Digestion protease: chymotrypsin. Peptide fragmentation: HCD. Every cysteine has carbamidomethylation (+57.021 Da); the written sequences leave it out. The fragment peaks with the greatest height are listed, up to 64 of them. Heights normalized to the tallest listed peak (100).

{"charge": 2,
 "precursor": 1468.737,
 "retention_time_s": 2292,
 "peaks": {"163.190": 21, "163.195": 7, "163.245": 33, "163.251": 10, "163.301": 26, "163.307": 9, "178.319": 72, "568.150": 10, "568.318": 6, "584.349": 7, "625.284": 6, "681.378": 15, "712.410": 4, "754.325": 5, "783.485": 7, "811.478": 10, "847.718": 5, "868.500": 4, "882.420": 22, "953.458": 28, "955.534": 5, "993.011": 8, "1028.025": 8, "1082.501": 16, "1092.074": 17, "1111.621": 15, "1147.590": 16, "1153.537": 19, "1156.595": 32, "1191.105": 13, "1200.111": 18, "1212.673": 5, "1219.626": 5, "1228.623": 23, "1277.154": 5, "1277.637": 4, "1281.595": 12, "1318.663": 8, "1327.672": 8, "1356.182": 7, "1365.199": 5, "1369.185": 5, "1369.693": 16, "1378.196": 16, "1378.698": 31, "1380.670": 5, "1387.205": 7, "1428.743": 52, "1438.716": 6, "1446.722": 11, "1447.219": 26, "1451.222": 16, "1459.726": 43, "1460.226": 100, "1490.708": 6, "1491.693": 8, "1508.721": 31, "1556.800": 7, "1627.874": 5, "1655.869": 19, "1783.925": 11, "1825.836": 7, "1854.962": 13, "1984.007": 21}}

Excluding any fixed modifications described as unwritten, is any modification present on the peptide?
Modifications to report: none.

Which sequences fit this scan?
LREGKQVGSGVTTDQVQAEAKESGPTTY - 0.99

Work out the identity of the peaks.
584.349 [b5]; 625.284 [y6]; 712.410 [b6]; 754.325 [y7]; 783.485 [a7]; 811.478 [b7]; 868.500 [b8]; 882.420 [y8]; 953.458 [y9]; 955.534 [b9]; 1028.025 [b20^2]; 1082.501 [y10]; 1092.074 [b21^2]; 1111.621 [b11]; 1147.590 [b22-H2O^2]; 1153.537 [y11]; 1156.595 [b22^2]; 1191.105 [b23-H2O^2]; 1200.111 [b23^2]; 1212.673 [b12]; 1219.626 [b24-H2O^2]; 1228.623 [b24^2]; 1277.154 [b25^2]; 1281.595 [y12]; 1318.663 [b26-H2O^2]; 1327.672 [b26^2]; 1369.185 [b27-H2O^2]; 1369.693 [b27-NH3^2]; 1378.196 [b27^2]; 1378.698 [b27^2 M+1]; 1380.670 [y13]; 1428.743 [b14]; 1459.726 [prec-H2O^2]; 1460.226 [prec-NH3^2]; 1490.708 [y14-H2O]; 1491.693 [y14-NH3]; 1508.721 [y14]; 1556.800 [b15]; 1627.874 [a16]; 1655.869 [b16]; 1783.925 [b17]; 1825.836 [y17]; 1854.962 [b18]; 1984.007 [b19]

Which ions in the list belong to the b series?
b5, b6, b7, b8, b9, b11, b12, b14, b15, b16, b17, b18, b19, b20, b21, b22, b23, b24, b25, b26 and b27.

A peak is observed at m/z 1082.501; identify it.
Assignment for m/z 1082.501: y10, i.e. the last 10 residues (EAKESGPTTY), charge 1+.

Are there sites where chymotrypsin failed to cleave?
Yes; the enzyme missed 1, after L1.

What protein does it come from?
Immunoglobulin heavy constant mu (IGHM, P01871), residues 149 to 176; it is shared, with other genes numbering 1.